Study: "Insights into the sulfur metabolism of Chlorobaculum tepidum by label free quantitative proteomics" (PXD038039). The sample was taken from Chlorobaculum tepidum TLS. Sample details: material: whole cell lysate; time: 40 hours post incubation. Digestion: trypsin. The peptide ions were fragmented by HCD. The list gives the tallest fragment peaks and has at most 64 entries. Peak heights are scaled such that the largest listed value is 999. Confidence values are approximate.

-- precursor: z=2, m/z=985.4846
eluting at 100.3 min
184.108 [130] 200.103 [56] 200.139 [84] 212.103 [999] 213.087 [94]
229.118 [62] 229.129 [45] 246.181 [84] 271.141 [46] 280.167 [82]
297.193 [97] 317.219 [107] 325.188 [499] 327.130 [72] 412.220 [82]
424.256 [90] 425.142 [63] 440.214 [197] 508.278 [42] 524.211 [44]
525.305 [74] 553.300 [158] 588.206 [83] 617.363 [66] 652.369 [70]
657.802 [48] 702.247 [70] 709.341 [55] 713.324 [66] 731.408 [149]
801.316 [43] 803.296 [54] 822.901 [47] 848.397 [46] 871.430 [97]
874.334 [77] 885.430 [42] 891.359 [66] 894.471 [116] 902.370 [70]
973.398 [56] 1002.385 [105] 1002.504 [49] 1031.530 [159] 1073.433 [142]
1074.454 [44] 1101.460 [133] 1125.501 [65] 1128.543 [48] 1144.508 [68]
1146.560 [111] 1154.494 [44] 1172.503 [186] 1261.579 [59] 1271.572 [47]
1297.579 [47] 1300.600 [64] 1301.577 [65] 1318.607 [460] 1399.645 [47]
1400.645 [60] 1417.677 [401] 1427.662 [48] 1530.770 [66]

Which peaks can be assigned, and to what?
b2 (229.118) | y2 (246.181) | internal AQA (271.141) | y3 (317.219) | internal PNI (325.188) | internal DPN (327.130) | a4 (412.220) | internal PNIV (424.256) | internal GDDH (425.142) | b4 (440.214) | a5 (525.305) | b5 (553.300) | y6 (617.363) | b6 (652.369) | y13²⁺ (709.341) | y7 (731.408) | y15²⁺ (822.901) | y16²⁺ (871.430) | y8 (894.471) | y9 (1031.530) | y10-H2O (1128.543) | y10 (1146.560) | y11 (1261.579) | y12-H2O (1300.600) | y12-NH3 (1301.577) | y12 (1318.607) | y13-NH3 (1400.645) | y13 (1417.677) | y14 (1530.770)

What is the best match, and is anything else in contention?
1. LDPNIVGDDHYNTAQAVK | 0.99

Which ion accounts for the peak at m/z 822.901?
m/z 822.901 corresponds to y15²⁺, i.e. the last 15 residues (NIVGDDHYNTAQAVK), charge 2+.